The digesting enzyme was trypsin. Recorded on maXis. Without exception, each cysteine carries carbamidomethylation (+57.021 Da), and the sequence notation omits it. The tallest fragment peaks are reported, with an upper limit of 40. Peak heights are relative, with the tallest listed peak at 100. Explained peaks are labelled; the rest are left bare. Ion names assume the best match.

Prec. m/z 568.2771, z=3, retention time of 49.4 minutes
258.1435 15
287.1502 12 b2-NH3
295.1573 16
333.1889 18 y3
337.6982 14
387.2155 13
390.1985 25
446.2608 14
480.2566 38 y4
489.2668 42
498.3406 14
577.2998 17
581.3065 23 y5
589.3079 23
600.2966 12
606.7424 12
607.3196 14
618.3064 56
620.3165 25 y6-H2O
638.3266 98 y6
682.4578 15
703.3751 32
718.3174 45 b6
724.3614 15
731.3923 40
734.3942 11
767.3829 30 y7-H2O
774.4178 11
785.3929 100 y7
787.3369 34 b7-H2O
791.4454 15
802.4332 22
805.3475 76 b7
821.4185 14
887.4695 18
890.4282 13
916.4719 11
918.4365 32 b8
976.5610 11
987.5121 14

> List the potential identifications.
1. FRDPSDSIFGTFGTR [near certain]